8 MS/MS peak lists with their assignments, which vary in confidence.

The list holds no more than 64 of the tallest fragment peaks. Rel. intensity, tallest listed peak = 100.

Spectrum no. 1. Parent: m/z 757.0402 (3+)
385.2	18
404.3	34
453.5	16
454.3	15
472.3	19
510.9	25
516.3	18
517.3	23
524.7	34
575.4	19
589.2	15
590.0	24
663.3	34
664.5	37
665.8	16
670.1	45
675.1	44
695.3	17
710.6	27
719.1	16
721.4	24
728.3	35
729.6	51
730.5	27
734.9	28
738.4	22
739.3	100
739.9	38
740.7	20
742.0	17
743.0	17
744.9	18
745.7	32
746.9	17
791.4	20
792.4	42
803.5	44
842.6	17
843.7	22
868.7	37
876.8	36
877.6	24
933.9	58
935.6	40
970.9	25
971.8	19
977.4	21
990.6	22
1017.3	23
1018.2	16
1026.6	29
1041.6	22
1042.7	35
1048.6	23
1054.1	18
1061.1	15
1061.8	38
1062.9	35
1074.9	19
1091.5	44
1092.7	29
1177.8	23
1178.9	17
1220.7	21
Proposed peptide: none found

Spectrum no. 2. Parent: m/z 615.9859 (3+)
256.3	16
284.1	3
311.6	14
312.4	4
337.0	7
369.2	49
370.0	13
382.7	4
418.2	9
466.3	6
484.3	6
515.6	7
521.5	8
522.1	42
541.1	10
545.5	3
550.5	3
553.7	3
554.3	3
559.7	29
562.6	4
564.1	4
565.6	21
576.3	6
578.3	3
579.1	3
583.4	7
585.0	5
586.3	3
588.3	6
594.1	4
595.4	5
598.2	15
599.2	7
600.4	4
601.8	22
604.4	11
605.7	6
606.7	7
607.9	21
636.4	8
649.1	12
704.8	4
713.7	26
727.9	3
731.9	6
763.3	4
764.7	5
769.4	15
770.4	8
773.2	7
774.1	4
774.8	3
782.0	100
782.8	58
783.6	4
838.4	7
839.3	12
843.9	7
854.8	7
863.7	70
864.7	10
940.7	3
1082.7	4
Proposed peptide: [+57.0215]-ILHESTQTDKALYNR, fair
Assigned peaks: 636.4 y5, 649.1 y11++, 713.7 y12++, 782.0 y13++, 559.7 y14+++, 284.1 b2, 484.3 b8++, 1082.7 b9, 256.3 a2

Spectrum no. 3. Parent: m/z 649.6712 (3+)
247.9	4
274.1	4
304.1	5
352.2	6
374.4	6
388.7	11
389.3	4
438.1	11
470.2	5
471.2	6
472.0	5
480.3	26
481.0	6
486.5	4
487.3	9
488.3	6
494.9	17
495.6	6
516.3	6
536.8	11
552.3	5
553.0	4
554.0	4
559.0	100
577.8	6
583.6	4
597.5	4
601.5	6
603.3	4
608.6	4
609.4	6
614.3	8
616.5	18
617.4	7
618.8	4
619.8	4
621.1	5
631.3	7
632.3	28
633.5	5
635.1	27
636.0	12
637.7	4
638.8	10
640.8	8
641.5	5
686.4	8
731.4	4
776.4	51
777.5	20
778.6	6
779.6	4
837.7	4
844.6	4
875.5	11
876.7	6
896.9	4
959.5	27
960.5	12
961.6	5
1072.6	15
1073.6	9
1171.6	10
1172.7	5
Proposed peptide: [+57.0215]-TDTRAEIDLVC[+57.0215]ELAKR, tentative or TD[+57.0215]TRAEIDLVC[+57.0215]ELAKR, speculative
Localization is not certain.
Assigned peaks (best match): 374.4 y3, 487.3 y4, 616.5 y5, 776.4 y6, 388.7 y6++, 875.5 y7, 438.1 y7++, 494.9 y8++, 552.3 y9++, 837.7 y14++, 559.0 y14+++, 274.1 b2, 731.4 b6, 844.6 b7, 959.5 b8, 480.3 b8++, 1072.6 b9, 536.8 b9++, 1171.6 b10, 617.4 y5 isotope, 777.5 y6 isotope, 876.7 y7 isotope, 960.5 b8 isotope, 1073.6 b9 isotope, 1172.7 b10 isotope

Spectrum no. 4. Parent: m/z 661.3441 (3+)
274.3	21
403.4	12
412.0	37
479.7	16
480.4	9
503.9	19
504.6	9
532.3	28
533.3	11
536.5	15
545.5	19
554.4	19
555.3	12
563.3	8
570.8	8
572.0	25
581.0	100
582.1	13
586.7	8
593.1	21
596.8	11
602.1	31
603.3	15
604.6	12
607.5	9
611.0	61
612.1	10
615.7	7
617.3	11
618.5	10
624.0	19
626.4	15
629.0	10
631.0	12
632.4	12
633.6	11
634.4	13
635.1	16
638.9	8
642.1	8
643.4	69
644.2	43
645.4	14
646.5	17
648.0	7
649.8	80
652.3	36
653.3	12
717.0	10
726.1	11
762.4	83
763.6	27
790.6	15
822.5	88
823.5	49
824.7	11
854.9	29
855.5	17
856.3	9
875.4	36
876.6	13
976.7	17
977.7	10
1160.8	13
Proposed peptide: [+57.0215]-LGIHKTDPSTLTEEEVR, speculative or LGIH[+57.0215]KTDPSTLTEEEVR, speculative or LGIHKTD[+57.0215]PSTLTEEEVR, speculative or LGIHK[+57.0215]TDPSTLTEEEVR, speculative
Localization is not certain.
Assigned peaks (best match): 274.3 y2, 403.4 y3, 532.3 y4, 762.4 y6, 875.4 y7, 976.7 y8, 1160.8 y10, 581.0 y10++, 822.5 b7, 412.0 b7++, 503.9 b9++, 554.4 b10++, 611.0 b11++, 726.1 b13++, 790.6 b14++, 854.9 b15++, 717.0 b13-H2O++, 533.3 y4 isotope, 763.6 y6 isotope, 823.5 b7 isotope, 876.6 y7 isotope, 977.7 y8 isotope

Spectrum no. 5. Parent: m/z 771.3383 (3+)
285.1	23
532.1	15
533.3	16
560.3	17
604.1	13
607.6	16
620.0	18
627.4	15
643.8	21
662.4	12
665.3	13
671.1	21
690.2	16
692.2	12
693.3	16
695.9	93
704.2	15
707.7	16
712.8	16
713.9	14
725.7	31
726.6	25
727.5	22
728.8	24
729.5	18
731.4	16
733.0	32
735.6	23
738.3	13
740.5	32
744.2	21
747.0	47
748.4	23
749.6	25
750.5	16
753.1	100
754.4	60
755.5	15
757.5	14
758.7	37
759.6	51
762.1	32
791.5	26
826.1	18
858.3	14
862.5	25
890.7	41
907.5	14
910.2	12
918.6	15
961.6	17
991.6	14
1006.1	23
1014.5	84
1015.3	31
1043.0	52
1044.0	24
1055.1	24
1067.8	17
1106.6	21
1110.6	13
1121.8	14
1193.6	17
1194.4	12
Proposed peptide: [+57.0215]-LNPHKDNDGASDEAEEGGSQGK, speculative or LNPH[+57.0215]KDNDGASDEAEEGGSQGK, speculative or LNPHKDND[+57.0215]GASDEAEEGGSQGK, speculative or LNPHKD[+57.0215]NDGASDEAEEGGSQGK, speculative
Localization is not certain.
Assigned peaks (best match): 533.3 y6, 662.4 y7, 791.5 y8, 862.5 y9, 1106.6 y11, 1193.6 y12, 1014.5 y20++, 285.1 b2, 560.3 b10++, 604.1 b11++, 725.7 b13++, 826.1 b15++, 890.7 b16++, 1055.1 b20++, 910.2 b17-H2O++, 991.6 y10 or b8

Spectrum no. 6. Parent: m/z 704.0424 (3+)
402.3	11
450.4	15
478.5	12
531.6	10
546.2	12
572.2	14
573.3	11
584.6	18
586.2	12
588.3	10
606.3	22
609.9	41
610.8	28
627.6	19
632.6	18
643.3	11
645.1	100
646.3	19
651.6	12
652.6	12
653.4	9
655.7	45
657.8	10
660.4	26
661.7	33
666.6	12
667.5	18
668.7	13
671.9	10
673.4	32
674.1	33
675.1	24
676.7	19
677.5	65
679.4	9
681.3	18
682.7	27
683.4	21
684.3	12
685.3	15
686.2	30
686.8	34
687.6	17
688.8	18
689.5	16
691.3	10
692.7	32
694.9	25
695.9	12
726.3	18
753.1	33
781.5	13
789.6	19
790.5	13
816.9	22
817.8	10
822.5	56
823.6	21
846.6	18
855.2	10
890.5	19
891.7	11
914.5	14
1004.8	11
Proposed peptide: [+57.0215]-LGIHKTDPSTLTEEEVRK, speculative or LGIH[+57.0215]KTDPSTLTEEEVRK, speculative
Localization is not certain.
Assigned peaks (best match): 402.3 y3, 660.4 y5, 890.5 y7, 645.1 y11++, 753.1 y13++, 816.9 y14++, 606.3 b5, 822.5 b7, 661.7 b12++, 855.2 b15++, 655.7 b17+++, 450.4 a4, 823.6 b7 isotope, 891.7 y7 isotope

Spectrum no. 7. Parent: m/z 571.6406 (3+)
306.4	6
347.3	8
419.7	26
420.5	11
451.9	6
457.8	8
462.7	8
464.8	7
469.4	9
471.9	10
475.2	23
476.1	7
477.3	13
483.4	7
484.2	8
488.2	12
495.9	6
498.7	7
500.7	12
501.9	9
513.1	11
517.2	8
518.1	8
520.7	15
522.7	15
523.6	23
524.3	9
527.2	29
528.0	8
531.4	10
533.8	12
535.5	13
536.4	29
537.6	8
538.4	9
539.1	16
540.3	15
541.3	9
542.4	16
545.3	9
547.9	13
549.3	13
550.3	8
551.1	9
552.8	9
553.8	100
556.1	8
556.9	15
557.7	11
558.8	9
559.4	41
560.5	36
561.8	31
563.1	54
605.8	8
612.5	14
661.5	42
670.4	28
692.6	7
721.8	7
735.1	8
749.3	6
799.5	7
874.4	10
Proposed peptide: GSTKQEQDLLHKTAR at M+1, firm
Taxon: Mus musculus
Assigned peaks: 347.3 y3, 475.2 y4, 612.5 y5, 419.7 y7++, 477.3 y8++, 605.8 y10++, 874.4 b8, 551.1 b10++, 476.1 y4 isotope

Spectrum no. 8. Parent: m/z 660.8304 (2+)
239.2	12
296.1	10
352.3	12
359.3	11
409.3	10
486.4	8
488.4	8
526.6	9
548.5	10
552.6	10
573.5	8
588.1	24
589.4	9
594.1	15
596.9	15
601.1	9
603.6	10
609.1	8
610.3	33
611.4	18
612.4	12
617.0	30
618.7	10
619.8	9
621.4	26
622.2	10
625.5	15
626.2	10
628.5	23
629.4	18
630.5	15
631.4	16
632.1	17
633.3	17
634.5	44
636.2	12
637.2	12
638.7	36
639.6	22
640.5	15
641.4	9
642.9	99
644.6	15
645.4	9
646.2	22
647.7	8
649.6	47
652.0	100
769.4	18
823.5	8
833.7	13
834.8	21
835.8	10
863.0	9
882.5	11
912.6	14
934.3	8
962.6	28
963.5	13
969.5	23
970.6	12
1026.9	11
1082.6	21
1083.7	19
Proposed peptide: THLSLSH[+57.0215]EPDK, fair
Assigned peaks: 359.3 y3, 488.4 y4, 769.4 y6, 882.5 y7, 969.5 y8, 1082.6 y9, 610.3 y10++, 239.2 b2, 352.3 b3, 962.6 b8, 621.4 b6-H2O, 652.0 precursor-H2O++, 622.2 b6-H2O isotope, 963.5 b8 isotope, 970.6 y8 isotope

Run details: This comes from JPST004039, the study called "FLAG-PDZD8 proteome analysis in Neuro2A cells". Sample organism: Mus musculus. The protein sample was treated with trypsin for digestion. Spectra were acquired on LTQ Orbitrap. Fragment masses are of low resolution, good to about 0.5 m/z.